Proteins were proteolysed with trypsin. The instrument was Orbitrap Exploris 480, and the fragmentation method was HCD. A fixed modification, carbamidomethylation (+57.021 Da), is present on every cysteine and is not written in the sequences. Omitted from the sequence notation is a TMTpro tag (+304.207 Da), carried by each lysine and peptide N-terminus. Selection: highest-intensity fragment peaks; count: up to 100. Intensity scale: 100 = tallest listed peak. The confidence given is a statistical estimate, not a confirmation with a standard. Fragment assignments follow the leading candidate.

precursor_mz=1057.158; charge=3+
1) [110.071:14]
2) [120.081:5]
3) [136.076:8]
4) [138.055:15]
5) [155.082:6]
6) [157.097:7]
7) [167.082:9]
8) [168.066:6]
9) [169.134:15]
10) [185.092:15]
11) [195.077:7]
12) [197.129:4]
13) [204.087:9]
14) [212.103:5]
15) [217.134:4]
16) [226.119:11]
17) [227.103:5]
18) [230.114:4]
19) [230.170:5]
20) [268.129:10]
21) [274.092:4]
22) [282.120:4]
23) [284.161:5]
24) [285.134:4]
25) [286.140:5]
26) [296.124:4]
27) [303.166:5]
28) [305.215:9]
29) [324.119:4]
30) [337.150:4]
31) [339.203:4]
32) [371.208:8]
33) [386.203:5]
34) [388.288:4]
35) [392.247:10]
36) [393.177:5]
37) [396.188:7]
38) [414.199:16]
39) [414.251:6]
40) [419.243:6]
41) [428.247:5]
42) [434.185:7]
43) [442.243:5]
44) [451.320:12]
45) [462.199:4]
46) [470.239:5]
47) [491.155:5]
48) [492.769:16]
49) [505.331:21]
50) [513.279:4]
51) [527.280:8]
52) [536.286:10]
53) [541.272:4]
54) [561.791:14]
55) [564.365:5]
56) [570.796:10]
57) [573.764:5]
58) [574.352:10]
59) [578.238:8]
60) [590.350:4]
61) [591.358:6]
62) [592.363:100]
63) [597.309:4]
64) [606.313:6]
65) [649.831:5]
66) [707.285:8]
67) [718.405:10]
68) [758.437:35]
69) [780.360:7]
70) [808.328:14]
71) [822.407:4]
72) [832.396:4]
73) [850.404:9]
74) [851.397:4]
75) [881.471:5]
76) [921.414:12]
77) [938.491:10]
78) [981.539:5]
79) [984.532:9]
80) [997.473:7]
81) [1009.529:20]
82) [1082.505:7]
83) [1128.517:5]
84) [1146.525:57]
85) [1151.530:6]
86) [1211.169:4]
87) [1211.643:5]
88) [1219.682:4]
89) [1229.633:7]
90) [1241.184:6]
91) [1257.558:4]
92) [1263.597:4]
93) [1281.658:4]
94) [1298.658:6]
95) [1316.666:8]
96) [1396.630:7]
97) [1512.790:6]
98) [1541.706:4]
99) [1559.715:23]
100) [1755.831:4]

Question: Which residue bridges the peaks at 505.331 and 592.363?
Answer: They sit 87.032 apart, and that matches serine (S) (residue mass 87.032).

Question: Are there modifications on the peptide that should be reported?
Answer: Yes. To report: phosphorylation on S5.

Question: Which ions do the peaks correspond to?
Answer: 434.185: y3+; 578.238: y5+; 707.285: y6+; 808.328: y7+; 921.414: y8+; 1146.525: y10+; 573.764: y10++; 1559.715: y14+; 780.360: y14++; 1755.831: y16+; 392.247: b1+; 505.331: b2+; 592.363: b3+; 1082.505: b7+; 1128.517: y10-H2O+; 1257.558: y11-NH3+; 1541.706: y14-H2O+; 574.352: b3-H2O+; 758.437: b5-H3PO4+; 984.532: b7-H3PO4+; 1151.530: b8-H2O+; 1229.633: b10-H3PO4+; 1316.666: b11-H3PO4+; 1396.630: b11-H2O+; 1512.790: b13-H3PO4+; 564.365: a3+; 157.097: internal-SP-CO; 167.082: internal-SP-H2O; 169.134: internal-PV-CO; 185.092: internal-SP; 197.129: internal-PV; 212.103: internal-TQ-H2O; 226.119: internal-QP; 227.103: internal-PE; 230.114: internal-TQ; 268.129: internal-PST-H2O; 282.120: internal-GSH; 284.161: internal-SPV; 285.134: internal-HF; 286.140: internal-PST; 339.203: internal-PQL; 414.199: internal-PSTQ; 491.155: internal-PS(+79.97)PE; 110.071: imm. H; 120.081: imm. F; 305.215: tag ion

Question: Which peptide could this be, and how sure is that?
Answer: SLSPS(+79.97)PESSASPVPSTQPQLTEGSHFM
Confidence in the match: very high
Runners-up: n/a

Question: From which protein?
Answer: Pleckstrin homology domain-containing family A member 5 (PLEKHA5, Q9HAU0), residues 1088 to 1114.

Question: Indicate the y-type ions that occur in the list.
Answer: y3, y5, y6, y7, y8, y10, y14 and y16.

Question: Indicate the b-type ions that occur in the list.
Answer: b1, b2, b3 and b7.